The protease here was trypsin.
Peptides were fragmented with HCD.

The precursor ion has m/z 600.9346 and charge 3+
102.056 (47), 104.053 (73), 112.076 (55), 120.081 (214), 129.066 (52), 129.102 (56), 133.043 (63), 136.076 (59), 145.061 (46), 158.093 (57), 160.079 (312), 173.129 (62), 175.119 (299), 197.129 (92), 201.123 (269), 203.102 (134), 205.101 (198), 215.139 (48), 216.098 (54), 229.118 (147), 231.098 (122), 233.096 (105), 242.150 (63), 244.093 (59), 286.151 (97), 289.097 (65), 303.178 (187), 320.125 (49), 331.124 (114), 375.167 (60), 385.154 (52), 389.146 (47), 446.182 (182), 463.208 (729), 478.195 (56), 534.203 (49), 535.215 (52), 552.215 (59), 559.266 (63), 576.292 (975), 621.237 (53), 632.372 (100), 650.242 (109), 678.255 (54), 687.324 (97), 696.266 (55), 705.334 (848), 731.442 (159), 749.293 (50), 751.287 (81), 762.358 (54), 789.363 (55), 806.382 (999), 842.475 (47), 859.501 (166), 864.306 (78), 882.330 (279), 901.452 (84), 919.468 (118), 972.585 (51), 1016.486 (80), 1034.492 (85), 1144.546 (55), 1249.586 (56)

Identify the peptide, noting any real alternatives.
MTN[+0.9840]GFSGADLTEIC[+57.0215]QR
P(correct): 0.95

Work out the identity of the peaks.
[(102.056, "Imm-E"), (104.053, "Imm-M"), (120.081, "Imm-F"), (129.066, "int. GA"), (133.043, "Imm-C(cam)"), (145.061, "int. SG"), (158.093, "y1-17"), (175.119, "y1"), (197.129, "int. LT-18"), (201.123, "int. DL-28"), (203.102, "int. TE-28"), (205.101, "a2"), (215.139, "int. LT"), (216.098, "int. SGA"), (229.118, "int. DL"), (231.098, "int. TE"), (233.096, "b2"), (244.093, "int. GAD"), (286.151, "y2-17"), (289.097, "int. C[+57.0215]Q"), (303.178, "y2"), (320.125, "a3"), (331.124, "int. SGAD"), (446.182, "y3-17"), (463.208, "y3"), (534.203, "b5-18"), (552.215, "b5"), (559.266, "y4-17"), (576.292, "y4"), (621.237, "b6-18"), (678.255, "b7-18"), (687.324, "y5-18"), (696.266, "b7"), (705.334, "y5"), (749.293, "b8-18"), (789.363, "y6-17"), (806.382, "y6"), (882.330, "b9"), (901.452, "y7-18"), (919.468, "y7"), (1016.486, "y8-18"), (1034.492, "y8"), (1144.546, "y10-18"), (1249.586, "y11")]